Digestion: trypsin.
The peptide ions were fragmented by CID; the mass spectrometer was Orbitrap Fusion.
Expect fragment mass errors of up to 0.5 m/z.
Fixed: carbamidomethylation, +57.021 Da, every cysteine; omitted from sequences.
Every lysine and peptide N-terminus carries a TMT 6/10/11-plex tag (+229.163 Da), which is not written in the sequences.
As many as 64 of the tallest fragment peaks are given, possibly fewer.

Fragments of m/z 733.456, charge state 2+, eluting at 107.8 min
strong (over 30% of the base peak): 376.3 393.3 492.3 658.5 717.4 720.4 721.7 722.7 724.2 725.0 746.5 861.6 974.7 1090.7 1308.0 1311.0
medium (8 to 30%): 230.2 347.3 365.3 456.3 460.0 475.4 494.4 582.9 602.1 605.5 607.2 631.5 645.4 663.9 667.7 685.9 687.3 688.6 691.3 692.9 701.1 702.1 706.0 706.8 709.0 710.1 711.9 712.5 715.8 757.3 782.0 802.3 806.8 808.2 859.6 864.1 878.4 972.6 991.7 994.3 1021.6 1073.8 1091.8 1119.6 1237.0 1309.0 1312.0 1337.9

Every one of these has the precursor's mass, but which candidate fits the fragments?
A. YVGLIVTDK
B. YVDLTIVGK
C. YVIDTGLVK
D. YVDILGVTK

The answer is C, YVIDTGLVK. Matching b and y ions: 7 for A, 11 for B, 14 for C and 10 for D.

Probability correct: 99%
Assignments:
mz,ion
720.4,b4
724.2,parent-H2O 2+
746.5,y5
376.3,y1
393.3,b1
1090.7,b8
492.3,b2
974.7,y7
861.6,y6
605.5,b3
991.7,b7
645.4,y4
878.4,b6
475.4,y2
1073.8,y8
365.3,a1
1091.8,b8 isotope